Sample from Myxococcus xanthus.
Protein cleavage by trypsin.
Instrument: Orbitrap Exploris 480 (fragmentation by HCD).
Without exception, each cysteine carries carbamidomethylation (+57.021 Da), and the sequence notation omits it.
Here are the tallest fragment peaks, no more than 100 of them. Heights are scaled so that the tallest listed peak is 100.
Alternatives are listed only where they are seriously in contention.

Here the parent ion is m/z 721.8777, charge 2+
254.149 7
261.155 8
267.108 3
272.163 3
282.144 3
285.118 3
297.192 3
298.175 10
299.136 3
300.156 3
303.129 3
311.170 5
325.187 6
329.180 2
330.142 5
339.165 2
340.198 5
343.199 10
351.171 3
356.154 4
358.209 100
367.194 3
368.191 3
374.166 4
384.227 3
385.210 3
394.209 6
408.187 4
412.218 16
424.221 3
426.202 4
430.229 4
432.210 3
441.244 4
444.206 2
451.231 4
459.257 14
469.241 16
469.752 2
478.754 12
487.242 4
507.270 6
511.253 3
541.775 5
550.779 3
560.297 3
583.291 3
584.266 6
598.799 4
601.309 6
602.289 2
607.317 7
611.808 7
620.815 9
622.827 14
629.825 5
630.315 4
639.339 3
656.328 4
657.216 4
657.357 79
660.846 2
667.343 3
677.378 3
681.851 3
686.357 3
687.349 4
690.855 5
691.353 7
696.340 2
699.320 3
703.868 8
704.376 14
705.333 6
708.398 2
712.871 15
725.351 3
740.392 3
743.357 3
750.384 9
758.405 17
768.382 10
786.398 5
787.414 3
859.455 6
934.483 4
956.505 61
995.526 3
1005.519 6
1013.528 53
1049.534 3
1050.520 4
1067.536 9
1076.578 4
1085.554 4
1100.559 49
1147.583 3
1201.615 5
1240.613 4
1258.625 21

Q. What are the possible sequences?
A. ALGTSGPTTPTTPGGK, probability 99%

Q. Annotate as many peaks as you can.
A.
254.149: int(LGT-H2O)
261.155: y3
272.163: int(LGT)
282.144: int(PTT-H2O)
300.156: int(PTT)
303.129: int(GTSG)
325.187: b4-H2O
340.198: y4-H2O
343.199: b4
358.209: y4
412.218: b5-H2O
430.229: b5
441.244: y5-H2O
459.257: y5
469.241: b6-H2O
469.752: y10-H2O^2
478.754: y10^2
487.242: b6
507.270: y11^2
541.775: y12-H2O^2
550.779: y12^2
560.297: y6
601.309: y13^2
620.815: y14-H2O^2
629.825: y14^2
639.339: y7-H2O
657.357: y7
667.343: b8-H2O
686.357: y15^2
712.871: precursor-H2O^2
740.392: y8-H2O
758.405: y8
768.382: b9-H2O
786.398: b9
859.455: y9
956.505: y10
995.526: y11-H2O
1013.528: y11
1067.536: b12-H2O
1085.554: b12
1100.559: y12
1201.615: y13
1240.613: y14-H2O
1258.625: y14
Apparently also in the isolation window: EAPAAAEQTVASTAK (2+, m/z 722.86): b6 511.253, y7 677.378, y9 934.483, y10 1005.519